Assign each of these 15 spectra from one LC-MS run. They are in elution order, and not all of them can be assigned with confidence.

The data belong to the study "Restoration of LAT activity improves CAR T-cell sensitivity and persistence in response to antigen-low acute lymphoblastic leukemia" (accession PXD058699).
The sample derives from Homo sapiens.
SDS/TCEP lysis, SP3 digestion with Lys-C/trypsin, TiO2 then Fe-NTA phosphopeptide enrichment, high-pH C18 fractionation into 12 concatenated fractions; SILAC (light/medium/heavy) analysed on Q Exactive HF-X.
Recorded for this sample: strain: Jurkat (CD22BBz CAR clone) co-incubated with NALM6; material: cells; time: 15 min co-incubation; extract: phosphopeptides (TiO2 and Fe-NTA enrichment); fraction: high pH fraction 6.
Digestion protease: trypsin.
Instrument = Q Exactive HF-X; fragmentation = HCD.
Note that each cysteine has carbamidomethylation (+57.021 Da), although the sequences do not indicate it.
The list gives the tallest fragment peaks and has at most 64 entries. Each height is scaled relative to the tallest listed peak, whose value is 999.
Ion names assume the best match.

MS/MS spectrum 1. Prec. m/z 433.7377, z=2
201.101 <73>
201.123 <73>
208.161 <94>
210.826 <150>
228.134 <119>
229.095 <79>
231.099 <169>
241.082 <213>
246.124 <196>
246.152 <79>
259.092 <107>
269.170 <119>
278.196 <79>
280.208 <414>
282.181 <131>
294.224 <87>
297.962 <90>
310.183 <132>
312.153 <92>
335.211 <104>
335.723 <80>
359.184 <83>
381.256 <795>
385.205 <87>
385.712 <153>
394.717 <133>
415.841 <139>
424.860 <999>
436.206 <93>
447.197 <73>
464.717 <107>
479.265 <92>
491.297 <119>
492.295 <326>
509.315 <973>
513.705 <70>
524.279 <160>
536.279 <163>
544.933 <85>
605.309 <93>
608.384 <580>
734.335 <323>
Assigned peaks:
y2 +LR(+6.02): 294.224
y3 +S: 381.256
y4 +Q: 509.315
y5 +V: 608.384
b2 +EE: 259.092
b2-H2O: 241.082
a2: 231.099
internal SL: 201.123
internal VQ: 228.134
Top candidate: EEVQSLR(+6.02)
Certainty: confident
Molecular formula: C29[13C]6H61N11O14; Protein's organism: Homo sapiens; Measured neutral mass: 865.461 Da; Order not shown by the fragments: L6-R7

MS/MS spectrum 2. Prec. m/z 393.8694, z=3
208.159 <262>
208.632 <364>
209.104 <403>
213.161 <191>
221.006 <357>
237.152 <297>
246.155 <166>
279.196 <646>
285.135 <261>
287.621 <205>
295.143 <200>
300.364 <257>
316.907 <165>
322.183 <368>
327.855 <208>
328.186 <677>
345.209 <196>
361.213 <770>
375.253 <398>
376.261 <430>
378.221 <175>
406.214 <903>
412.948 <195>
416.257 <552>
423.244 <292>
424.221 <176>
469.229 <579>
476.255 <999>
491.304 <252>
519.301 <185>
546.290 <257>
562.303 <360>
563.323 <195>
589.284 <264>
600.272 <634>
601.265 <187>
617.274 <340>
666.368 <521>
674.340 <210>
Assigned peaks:
y2 +GK(+4.03): 208.159
y3 +A: 279.196
y4 +H: 416.257
y4(2+): 208.632
y5 +F: 563.323
b5: 617.274
b4-H3PO4: 406.214
b5-H3PO4: 519.301
b6-H3PO4: 666.368
a5: 589.284
precursor-H3PO4(3+): 361.213
Top candidate: S(+79.97)R(+6.02)SSIFHAGK(+4.03)
Certainty: tentative
Other candidates: SR(+6.02)S(+79.97)SIFHAGK(+4.03) (doubtful); SR(+6.02)SS(+79.97)IFHAGK(+4.03) (doubtful)
Same sequence; the site is what is uncertain.
Protein's organism: Homo sapiens; Measured neutral mass: 1178.586 Da

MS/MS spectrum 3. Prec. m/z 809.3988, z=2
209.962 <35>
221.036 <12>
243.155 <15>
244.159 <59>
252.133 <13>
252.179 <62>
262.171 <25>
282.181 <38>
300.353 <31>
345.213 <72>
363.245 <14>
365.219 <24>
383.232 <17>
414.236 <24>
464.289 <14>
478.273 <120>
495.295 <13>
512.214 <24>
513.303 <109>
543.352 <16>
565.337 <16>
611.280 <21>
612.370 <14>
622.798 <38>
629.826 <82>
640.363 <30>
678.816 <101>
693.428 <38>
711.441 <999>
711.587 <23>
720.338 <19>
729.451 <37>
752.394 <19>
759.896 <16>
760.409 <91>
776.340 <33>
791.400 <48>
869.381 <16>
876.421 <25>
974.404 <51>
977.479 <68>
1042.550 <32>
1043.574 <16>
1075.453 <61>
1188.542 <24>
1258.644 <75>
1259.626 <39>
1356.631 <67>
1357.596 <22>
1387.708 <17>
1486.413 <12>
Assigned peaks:
y2 +AR(+6.02): 252.179
y4 +PE: 478.273
y8: 974.404
y9 +T: 1075.453
y10 +I: 1188.542
y12 +PA: 1356.631
y12(2+): 678.816
b2 +K(+4.03)E: 262.171
b5 +PAI: 543.352
y8-H3PO4: 876.421
y9-H3PO4: 977.479
y12-H3PO4: 1258.644
y12-H3PO4(2+): 629.826
y13-H3PO4: 1387.708
b2-H2O: 244.159
b10-H3PO4: 1042.550
precursor-H3PO4(2+): 760.409
internal PAI: 282.181
internal PAIT: 383.232
Top candidate: K(+4.03)EPAITSQNS(+79.97)PEAR(+6.02)
Certainty: fairly confident
Other candidates: K(+4.03)EPAITS(+79.97)QNSPEAR(+6.02) (doubtful)
Same sequence; the site is what is uncertain.
Molecular formula: C57[13C]6H103[2H]4N20O27P; Protein's organism: Homo sapiens; Measured neutral mass: 1616.783 Da; Order not shown by the fragments: K1-E2, P3-A4, S7-S10, P11-E12, A13-R14

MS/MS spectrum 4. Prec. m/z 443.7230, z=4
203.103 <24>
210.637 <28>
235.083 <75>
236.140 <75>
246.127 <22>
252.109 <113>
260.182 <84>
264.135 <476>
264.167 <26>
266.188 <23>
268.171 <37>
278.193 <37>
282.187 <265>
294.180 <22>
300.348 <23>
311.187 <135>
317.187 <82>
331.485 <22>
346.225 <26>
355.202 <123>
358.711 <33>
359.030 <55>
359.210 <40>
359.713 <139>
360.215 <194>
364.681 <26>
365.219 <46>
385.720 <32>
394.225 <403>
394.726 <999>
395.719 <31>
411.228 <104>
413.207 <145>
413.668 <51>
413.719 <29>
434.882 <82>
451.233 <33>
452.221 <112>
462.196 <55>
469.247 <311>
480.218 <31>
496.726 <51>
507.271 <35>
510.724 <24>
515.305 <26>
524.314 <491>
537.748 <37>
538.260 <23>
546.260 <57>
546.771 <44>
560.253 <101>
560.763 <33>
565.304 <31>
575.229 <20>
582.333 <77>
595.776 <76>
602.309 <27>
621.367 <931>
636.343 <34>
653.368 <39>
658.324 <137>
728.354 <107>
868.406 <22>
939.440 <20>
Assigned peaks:
y2 +SR(+6.02): 268.171
y3 +S: 355.202
y4 +N: 469.247
y5 +L: 582.333
y6 +A: 653.368
b2 +NH: 252.109
b7(2+): 413.668
b8(2+) +P: 462.196
b9(2+) +P: 510.724
b10(2+) +V: 560.253
b11(2+) +A: 595.776
y4-H2O: 451.233
y4-NH3: 452.221
y5-NH3: 565.304
y6-NH3: 636.343
b2-NH3: 235.083
b7-H3PO4: 728.354
b7-H3PO4(2+): 364.681
b8-H3PO4(2+): 413.207
internal PPV: 294.180
internal PPVA: 365.219
Top candidate: NHS(+79.97)GSR(+6.02)TPPVALNSSR(+6.02)
Certainty: tentative
Other candidates: NHSGS(+79.97)R(+6.02)TPPVALNSSR(+6.02) (doubtful); NHSGSR(+6.02)T(+79.97)PPVALNSSR(+6.02) (doubtful)
Same sequence; the site is what is uncertain.
Protein's organism: Homo sapiens; Measured neutral mass: 1770.863 Da

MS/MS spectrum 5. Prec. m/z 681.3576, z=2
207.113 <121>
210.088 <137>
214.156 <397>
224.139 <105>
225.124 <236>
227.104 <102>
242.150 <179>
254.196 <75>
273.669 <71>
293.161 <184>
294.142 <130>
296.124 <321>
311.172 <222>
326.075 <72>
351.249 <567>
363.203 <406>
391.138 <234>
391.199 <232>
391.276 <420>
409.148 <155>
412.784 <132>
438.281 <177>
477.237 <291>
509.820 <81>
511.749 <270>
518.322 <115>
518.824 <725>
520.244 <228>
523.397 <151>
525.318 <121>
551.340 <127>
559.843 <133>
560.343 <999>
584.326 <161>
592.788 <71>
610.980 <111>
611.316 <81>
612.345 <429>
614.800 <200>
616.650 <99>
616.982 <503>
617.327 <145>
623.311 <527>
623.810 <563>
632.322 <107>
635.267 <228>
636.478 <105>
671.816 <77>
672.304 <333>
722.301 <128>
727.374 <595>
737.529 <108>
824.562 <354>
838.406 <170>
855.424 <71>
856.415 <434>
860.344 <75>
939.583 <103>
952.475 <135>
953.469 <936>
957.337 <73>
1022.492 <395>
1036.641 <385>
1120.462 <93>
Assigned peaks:
y3 +PLR(+6.02): 391.276
y4 +K(+4.03): 523.397
y5 +L: 636.478
y6 +T: 737.529
y7 +S: 824.562
y7(2+): 412.784
y8 +D: 939.583
y9 +P: 1036.641
y9(2+): 518.824
b3 +GST(+79.97): 326.075
y9-H2O(2+): 509.820
y10-H3PO4(2+): 560.343
Top candidate: GST(+79.97)PDSTLK(+4.03)PLR(+6.02)
Certainty: fairly confident
Molecular formula: C48[13C]6H91[2H]4N16O22P; Protein's organism: Homo sapiens; Measured neutral mass: 1360.701 Da; Order not shown by the fragments: G1-T3, P10-R12

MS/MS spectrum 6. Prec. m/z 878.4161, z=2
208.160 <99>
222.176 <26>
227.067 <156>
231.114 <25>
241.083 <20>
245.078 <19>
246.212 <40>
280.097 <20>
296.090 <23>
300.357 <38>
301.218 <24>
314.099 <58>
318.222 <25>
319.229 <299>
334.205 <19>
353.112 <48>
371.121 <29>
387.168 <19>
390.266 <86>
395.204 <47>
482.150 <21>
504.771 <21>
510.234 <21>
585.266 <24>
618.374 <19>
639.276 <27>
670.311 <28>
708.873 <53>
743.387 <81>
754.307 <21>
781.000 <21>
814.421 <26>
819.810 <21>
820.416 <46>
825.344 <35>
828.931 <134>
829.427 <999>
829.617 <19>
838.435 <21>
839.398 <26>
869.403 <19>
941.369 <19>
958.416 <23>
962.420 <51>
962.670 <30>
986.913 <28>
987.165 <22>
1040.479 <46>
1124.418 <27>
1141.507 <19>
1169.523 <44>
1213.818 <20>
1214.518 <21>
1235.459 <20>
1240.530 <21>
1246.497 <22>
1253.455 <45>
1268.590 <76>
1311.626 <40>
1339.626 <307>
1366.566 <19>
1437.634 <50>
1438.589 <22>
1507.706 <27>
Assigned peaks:
y2 +AK(+4.03): 222.176
y3 +P: 319.229
y4 +A: 390.266
y6 +EV: 618.374
y13(2+): 708.873
b12: 1366.566
y3-H2O: 301.218
y14-H3PO4(2+): 743.387
b10-H3PO4: 1040.479
b11-H3PO4: 1169.523
b11-H3PO4(2+): 585.266
b12-H3PO4: 1268.590
b13-H3PO4: 1339.626
b13-H3PO4(2+): 670.311
b15-H3PO4: 1507.706
precursor-H3PO4(2+): 829.427
precursor-H2O(2+): 869.403
internal DE-H2O: 227.067
internal DE: 245.078
Top candidate: TAS(+79.97)FSESR(+6.02)ADEVAPAK(+4.03)
Certainty: leaning
Other candidates: T(+79.97)ASFSESR(+6.02)ADEVAPAK(+4.03) (doubtful); TASFSES(+79.97)R(+6.02)ADEVAPAK(+4.03) (doubtful)
Same sequence; the site is what is uncertain.
Protein's organism: Homo sapiens; Measured neutral mass: 1754.818 Da

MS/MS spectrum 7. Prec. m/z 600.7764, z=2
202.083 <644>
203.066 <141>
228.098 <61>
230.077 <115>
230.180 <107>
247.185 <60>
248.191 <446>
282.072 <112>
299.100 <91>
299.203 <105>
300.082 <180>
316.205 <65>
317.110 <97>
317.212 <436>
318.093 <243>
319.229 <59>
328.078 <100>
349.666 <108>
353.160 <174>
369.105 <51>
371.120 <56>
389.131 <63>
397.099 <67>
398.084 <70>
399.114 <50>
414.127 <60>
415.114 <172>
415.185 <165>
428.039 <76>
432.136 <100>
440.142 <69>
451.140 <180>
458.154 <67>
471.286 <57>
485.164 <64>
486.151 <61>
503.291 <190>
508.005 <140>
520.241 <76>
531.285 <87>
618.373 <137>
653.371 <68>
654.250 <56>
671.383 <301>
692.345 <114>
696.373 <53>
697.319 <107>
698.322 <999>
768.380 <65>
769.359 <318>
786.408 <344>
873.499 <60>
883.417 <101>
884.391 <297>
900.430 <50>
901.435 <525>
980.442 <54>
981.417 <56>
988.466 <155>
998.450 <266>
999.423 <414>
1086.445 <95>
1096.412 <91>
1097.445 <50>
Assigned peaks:
y2 +PK(+4.03): 248.191
y3 +A: 319.229
y6 +ADL: 618.373
b2 +ND: 230.077
b3 +S: 317.110
y2-H2O: 230.180
y9-H3PO4: 873.499
b3-H2O: 299.100
b3-NH3: 300.082
a2: 202.083
Top candidate: NDSS(+79.97)VADLAPK(+4.03)
Certainty: leaning
Measured neutral mass: 1199.538 Da

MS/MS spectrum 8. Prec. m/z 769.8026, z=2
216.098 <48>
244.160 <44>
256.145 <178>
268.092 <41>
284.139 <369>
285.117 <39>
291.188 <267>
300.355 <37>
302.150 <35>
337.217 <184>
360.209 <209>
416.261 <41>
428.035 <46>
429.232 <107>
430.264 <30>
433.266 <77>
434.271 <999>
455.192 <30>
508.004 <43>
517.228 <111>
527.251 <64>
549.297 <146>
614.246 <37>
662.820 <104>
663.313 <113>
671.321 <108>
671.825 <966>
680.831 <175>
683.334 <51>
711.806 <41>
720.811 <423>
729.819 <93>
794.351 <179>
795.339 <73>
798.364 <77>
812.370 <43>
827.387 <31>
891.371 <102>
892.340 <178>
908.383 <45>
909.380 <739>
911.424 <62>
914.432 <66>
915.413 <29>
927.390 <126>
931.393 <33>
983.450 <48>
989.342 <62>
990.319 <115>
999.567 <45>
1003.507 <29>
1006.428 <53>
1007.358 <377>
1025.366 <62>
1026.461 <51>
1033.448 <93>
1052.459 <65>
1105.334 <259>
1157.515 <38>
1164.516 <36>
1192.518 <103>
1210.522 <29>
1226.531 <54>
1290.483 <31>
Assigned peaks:
y2 +WK(+4.03): 337.217
y3 +P: 434.271
y4 +D: 549.297
y6 +YD: 827.387
b2 +R(+6.02)Q: 291.188
b8: 1105.334
y3-H2O: 416.261
y8-H3PO4: 983.450
b3-H3PO4: 360.209
b5-H3PO4: 614.246
b8-H3PO4: 1007.358
b10-H3PO4: 1290.483
precursor-H3PO4(2+): 720.811
Top candidate: R(+6.02)QS(+79.97)S(+79.97)SYDDPWK(+4.03)
Certainty: leaning
Other candidates: R(+6.02)QS(+79.97)SS(+79.97)YDDPWK(+4.03) (doubtful)
Same sequence; the site is what is uncertain.
Protein's organism: Homo sapiens; Measured neutral mass: 1537.591 Da

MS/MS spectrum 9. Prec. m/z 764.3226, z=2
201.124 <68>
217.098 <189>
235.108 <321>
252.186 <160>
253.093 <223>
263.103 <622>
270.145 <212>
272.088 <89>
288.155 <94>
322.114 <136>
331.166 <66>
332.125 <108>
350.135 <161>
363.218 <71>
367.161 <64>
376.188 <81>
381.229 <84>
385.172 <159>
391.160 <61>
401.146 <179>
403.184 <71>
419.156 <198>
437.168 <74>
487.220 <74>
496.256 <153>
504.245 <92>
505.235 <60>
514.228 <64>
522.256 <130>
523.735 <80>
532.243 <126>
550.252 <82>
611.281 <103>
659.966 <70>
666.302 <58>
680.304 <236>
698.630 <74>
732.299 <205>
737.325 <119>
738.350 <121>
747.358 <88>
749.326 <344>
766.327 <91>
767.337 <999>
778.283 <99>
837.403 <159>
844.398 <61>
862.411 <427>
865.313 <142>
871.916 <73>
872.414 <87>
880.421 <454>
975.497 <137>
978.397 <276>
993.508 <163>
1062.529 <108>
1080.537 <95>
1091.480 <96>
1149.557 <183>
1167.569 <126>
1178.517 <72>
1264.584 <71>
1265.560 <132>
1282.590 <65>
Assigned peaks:
y2 +TK(+4.03): 252.186
y3 +E: 381.229
y4 +D: 496.256
y5 +D: 611.281
y6 +S(+79.97): 778.283
y7 +S: 865.313
y8 +L: 978.397
y9 +L: 1091.480
y10 +S: 1178.517
b2 +FD: 263.103
b3 +S: 350.135
b4 +S: 437.168
b5 +L: 550.252
y3-H2O: 363.218
y6-H3PO4: 680.304
y7-H3PO4: 767.337
y8-H3PO4: 880.421
y9-H3PO4: 993.508
y10-H3PO4: 1080.537
y11-H3PO4: 1167.569
y12-H3PO4: 1282.590
b3-H2O: 332.125
b4-H2O: 419.156
b5-H2O: 532.243
a2: 235.108
a5: 522.256
internal SL: 201.124
internal SSL-H2O: 270.145
internal SSL: 288.155
internal DSSL: 403.184
Top candidate: FDSSLLSS(+79.97)DDETK(+4.03)
Certainty: confident
Molecular formula: C60H91[2H]4N14O30P; Protein's organism: Homo sapiens; Measured neutral mass: 1526.631 Da; Order not shown by the fragments: F1-D2, T12-K13

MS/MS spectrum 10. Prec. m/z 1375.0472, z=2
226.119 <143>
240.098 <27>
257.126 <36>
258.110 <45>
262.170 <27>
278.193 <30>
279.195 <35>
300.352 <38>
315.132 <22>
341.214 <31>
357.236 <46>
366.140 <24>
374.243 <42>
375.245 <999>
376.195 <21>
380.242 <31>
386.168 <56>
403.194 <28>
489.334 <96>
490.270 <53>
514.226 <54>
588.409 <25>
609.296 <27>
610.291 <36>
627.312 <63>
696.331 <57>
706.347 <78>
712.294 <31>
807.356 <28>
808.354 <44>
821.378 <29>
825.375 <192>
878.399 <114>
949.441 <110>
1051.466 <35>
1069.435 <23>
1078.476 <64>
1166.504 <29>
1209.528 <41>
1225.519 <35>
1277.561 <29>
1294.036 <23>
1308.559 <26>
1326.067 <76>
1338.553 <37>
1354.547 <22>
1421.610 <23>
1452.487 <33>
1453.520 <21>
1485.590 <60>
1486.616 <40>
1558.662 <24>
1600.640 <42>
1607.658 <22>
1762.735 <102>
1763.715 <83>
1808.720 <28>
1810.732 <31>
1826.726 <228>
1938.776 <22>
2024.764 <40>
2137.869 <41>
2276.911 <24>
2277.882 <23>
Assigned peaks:
y2 +PR(+6.02): 278.193
y3 +P: 375.245
y4 +D: 490.270
y6 +TD: 706.347
y7 +D: 821.378
y8 +G: 878.399
y9 +A: 949.441
y10 +E: 1078.476
y11 +M: 1209.528
y12 +E: 1338.553
y13 +M(+15.99): 1485.590
y14 +D: 1600.640
y16 +PE: 1826.726
b3 +AGE: 258.110
b4 +Q: 386.168
b5 +Q: 514.226
b6 +L: 627.312
y3-H2O: 357.236
y16-H2O: 1808.720
y18-H3PO4: 2024.764
y19-H3PO4: 2137.869
y19-H3PO4(2+): 1069.435
b3-H2O: 240.098
b6-H2O: 609.296
b6-NH3: 610.291
b7-H3PO4: 696.331
b8-H3PO4: 825.375
b10-H3PO4: 1051.466
b11-H3PO4: 1166.504
precursor-H3PO4(2+): 1326.067
internal QQ: 257.126
internal GEQ: 315.132
Top candidate: AGEQQLS(+79.97)EPEDM(+15.99)EMEAGDTDDPPR(+6.02)
Certainty: tentative
Other candidates: AGEQQLS(+79.97)EPEDMEM(+15.99)EAGDTDDPPR(+6.02) (tentative)
Same sequence; the site is what is uncertain.
Protein's organism: Homo sapiens; Measured neutral mass: 2748.080 Da

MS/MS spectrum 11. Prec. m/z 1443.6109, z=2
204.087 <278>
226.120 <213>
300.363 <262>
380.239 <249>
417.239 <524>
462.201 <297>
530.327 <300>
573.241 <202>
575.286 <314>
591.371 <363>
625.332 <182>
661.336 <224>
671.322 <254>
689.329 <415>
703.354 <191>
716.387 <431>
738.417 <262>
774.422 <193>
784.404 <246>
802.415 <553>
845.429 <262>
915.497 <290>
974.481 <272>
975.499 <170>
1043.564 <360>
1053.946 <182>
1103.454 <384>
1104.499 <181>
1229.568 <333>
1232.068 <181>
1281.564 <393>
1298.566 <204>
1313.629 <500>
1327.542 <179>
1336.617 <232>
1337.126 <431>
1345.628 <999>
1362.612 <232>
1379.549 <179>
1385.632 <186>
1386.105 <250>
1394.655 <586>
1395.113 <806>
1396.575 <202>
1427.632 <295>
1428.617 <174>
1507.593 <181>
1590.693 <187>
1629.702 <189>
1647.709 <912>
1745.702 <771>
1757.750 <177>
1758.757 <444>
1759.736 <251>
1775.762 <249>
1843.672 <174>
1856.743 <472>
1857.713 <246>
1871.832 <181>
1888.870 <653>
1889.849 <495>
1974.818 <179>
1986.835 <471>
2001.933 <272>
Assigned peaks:
y3 +HEK(+4.03): 417.239
y4 +I: 530.327
y6 +GE: 716.387
y7 +E: 845.429
y8 +E: 974.481
y11 +GS(+79.97)E: 1327.542
y15: 1843.672
b7: 689.329
b8 +I: 802.415
b9 +L: 915.497
b10 +Q: 1043.564
y11-H3PO4: 1229.568
y12-H3PO4: 1396.575
y15-H3PO4: 1745.702
y17-H3PO4: 1986.835
b7-CH4SO: 625.332
b7-H2O: 671.322
b8-CH4SO: 738.417
b8-H2O: 784.404
a7: 661.336
a8: 774.422
Top candidate: VQSGM(+15.99)GLILQGYES(+79.97)GS(+79.97)EEEGEIHEK(+4.03)
Certainty: fairly confident
Molecular formula: C114H178[2H]4N30O51P2S; Protein's organism: Homo sapiens; Measured neutral mass: 2885.207 Da; Order not shown by the fragments: V1-L7, G11-S14, G15-E17, G20-E21, H23-K25

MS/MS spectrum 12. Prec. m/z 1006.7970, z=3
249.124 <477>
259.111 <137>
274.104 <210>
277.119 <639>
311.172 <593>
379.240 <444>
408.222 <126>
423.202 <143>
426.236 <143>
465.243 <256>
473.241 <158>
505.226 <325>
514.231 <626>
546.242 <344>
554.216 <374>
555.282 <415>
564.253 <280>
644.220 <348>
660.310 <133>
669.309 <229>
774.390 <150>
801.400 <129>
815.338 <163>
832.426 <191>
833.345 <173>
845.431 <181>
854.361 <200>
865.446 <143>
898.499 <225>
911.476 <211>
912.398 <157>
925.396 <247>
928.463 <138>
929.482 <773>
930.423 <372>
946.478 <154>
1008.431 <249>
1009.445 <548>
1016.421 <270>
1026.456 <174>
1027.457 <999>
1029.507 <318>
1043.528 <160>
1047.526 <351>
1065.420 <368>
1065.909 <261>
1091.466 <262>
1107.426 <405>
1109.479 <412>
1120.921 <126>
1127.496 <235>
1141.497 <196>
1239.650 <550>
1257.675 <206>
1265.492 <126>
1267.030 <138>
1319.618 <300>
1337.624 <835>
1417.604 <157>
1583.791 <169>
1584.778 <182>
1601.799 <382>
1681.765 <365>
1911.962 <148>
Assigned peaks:
y3 +PTR(+6.02): 379.240
y4 +S(+79.97): 546.242
y7 +SEA: 833.345
y9 +PP: 1027.457
y9(2+): 514.231
y10 +N: 1141.497
b6: 644.220
b8 +PL: 854.361
b9 +A: 925.396
b10 +T: 1026.456
b11 +T: 1127.496
b11(2+): 564.253
b13 +PL: 1337.624
b13(2+): 669.309
b16 +SQE: 1681.765
y7-H2O: 815.338
y8-H3PO4: 832.426
y8-H2O: 912.398
y9-H3PO4: 929.482
y9-H2O: 1009.445
y9-H3PO4(2+): 465.243
y9-H2O(2+): 505.226
y10-H3PO4: 1043.528
b10-H3PO4: 928.463
b10-H2O: 1008.431
b11-H3PO4: 1029.507
b11-H2O: 1109.479
b13-H3PO4: 1239.650
b13-H2O: 1319.618
b13-H2O(2+): 660.310
b16-H3PO4: 1583.791
b18-H2O(2+): 930.423
internal PVN: 311.172
internal PVNP: 408.222
internal PLSQ: 426.236
internal PLSQE: 555.282
Top candidate: HGGS(+79.97)PQPLATTPLSQEPVNPPSEAS(+79.97)PTR(+6.02)
Certainty: tentative
Other candidates: HGGS(+79.97)PQPLATTPLSQEPVNPPS(+79.97)EASPTR(+6.02) (doubtful); HGGSPQPLATTPLS(+79.97)QEPVNPPSEAS(+79.97)PTR(+6.02) (doubtful)
Same sequence; the site is what is uncertain.
Measured neutral mass: 3017.369 Da

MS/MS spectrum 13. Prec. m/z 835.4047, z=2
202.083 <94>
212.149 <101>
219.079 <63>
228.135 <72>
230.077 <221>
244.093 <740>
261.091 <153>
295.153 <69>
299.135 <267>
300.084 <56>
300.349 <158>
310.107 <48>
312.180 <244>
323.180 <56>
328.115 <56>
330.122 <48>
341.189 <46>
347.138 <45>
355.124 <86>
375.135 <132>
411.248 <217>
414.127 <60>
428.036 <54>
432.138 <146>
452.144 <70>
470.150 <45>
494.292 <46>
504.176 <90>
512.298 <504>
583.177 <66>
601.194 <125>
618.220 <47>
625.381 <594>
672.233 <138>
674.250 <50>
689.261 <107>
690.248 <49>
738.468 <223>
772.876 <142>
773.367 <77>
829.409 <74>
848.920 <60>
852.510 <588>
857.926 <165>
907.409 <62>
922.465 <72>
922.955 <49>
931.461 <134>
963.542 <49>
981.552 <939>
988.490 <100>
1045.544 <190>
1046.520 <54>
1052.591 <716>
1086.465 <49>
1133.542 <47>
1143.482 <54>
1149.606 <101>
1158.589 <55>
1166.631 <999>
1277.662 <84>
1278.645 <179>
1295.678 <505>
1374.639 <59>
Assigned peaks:
y2 +MR(+6.02): 312.180
y3 +V: 411.248
y4 +T: 512.298
y5 +L: 625.381
y6 +I: 738.468
y7 +N: 852.510
y8 +E: 981.552
y9 +A: 1052.591
y10 +N: 1166.631
y11 +E: 1295.678
b3 +AGD: 244.093
b4 +M: 375.135
b5 +E: 504.176
b6 +N: 618.220
b7 +A: 689.261
y2-NH3: 295.153
y4-H2O: 494.292
y8-H2O: 963.542
y10-NH3: 1149.606
y11-H2O: 1277.662
y11-NH3: 1278.645
b6-NH3: 601.194
b7-NH3: 672.233
a4: 347.138
internal NI: 228.135
internal ME: 261.091
Top candidate: AGDMENAENILTVMR(+6.02)
Certainty: confident
Molecular formula: C61[13C]6H114N20O25S2; Protein's organism: Homo sapiens; Measured neutral mass: 1668.795 Da; Order not shown by the fragments: A1-D3, M14-R15

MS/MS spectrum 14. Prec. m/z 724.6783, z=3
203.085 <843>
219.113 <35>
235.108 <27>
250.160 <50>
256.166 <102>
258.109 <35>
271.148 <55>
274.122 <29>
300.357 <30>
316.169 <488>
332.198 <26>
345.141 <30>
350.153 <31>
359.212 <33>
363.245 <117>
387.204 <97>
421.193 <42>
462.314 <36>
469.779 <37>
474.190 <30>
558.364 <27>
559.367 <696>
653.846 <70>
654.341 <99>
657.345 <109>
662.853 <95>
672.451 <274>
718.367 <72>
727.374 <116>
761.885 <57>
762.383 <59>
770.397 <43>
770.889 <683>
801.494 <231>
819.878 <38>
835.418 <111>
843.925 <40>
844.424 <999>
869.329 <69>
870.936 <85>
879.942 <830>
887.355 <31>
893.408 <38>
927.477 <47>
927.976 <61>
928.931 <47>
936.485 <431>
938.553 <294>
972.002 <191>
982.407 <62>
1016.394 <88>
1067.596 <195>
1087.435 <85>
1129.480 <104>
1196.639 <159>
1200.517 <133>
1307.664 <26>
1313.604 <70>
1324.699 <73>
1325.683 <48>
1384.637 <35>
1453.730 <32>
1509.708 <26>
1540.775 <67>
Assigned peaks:
y5: 657.345
y13(2+): 819.878
y14(2+) +F: 893.408
y15(2+) +A: 928.931
b2 +MA: 203.085
b3 +L: 316.169
b4 +A: 387.204
y2-H3PO4: 250.160
y3-H3PO4: 363.245
y4-H3PO4: 462.314
y5-H3PO4: 559.367
y6-H3PO4: 672.451
y7-H3PO4: 801.494
y8-H3PO4: 938.553
y8-H3PO4(2+): 469.779
y9-H3PO4: 1067.596
y10-H3PO4: 1196.639
y11-H3PO4: 1324.699
y11-H3PO4(2+): 662.853
y12-H3PO4: 1453.730
y12-H3PO4(2+): 727.374
y13-H3PO4: 1540.775
y13-H3PO4(2+): 770.889
y14-H3PO4(2+): 844.424
y15-H3PO4(2+): 879.942
y16-H3PO4(2+): 936.485
y17-H3PO4(2+): 972.002
a4: 359.212
internal AF: 219.113
internal FS: 235.108
internal ALA: 256.166
internal EQ: 258.109
internal LAF: 332.198
internal SEQ: 345.141
Top candidate: MALAFSEQEEHELPVLS(+79.97)R(+6.02)
Certainty: confident
Molecular formula: C85[13C]6H145N24O33PS; Protein's organism: Homo sapiens; Measured neutral mass: 2171.013 Da; Order not shown by the fragments: M1-A2, S6-L13, P14-R18

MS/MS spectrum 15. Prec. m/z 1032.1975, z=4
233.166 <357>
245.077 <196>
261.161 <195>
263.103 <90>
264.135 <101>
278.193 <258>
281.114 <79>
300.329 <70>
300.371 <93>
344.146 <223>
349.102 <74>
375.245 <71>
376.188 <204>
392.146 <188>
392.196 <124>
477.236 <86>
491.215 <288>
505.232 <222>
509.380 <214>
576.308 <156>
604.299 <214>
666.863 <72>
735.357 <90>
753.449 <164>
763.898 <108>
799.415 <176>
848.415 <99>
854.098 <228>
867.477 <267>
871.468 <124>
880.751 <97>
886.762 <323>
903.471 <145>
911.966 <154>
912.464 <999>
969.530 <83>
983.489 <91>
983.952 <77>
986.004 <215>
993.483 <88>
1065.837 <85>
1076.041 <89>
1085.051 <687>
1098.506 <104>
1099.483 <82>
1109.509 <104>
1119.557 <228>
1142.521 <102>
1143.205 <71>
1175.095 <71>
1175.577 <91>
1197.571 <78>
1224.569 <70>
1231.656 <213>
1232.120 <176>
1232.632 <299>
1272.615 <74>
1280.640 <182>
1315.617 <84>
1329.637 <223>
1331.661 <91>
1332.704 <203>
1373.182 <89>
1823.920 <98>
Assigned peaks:
y2 +PR(+6.02): 278.193
y4 +K(+4.03)V: 509.380
y6 +ED: 753.449
y10: 1231.656
y11 +T: 1332.704
y11(2+): 666.863
y13(2+) +GH: 763.898
y14(2+) +A: 799.415
y16 +PE: 1823.920
y16(2+): 912.464
y17(2+) +F: 986.004
y19(2+) +PT: 1085.051
y23(2+): 1329.637
y23(3+): 886.762
b2 +IF: 261.161
b3 +D: 376.188
b4 +E: 505.232
b5 +V: 604.299
y16-H2O(2+): 903.471
y19-H2O(2+): 1076.041
y20-H3PO4(2+): 1119.557
y22-H3PO4(2+): 1232.120
y23-H3PO4(2+): 1280.640
a2: 233.166
a4: 477.236
a5: 576.308
internal DE: 245.077
internal FD: 263.103
internal DEV: 344.146
internal MGC: 349.102
internal FDE: 392.146
internal FDEV: 491.215
y22-H3PO4(2+) isotope: 1232.632
Top candidate: IFDEVMGCFSDS(+79.97)PPQS(+79.97)PTFPEAGHTSLYDEDK(+4.03)VPR(+6.02)
Certainty: leaning
Other candidates: IFDEVMGCFS(+79.97)DSPPQS(+79.97)PTFPEAGHTSLYDEDK(+4.03)VPR(+6.02) (doubtful)
Same sequence; the site is what is uncertain.
Protein's organism: Homo sapiens; Measured neutral mass: 4124.761 Da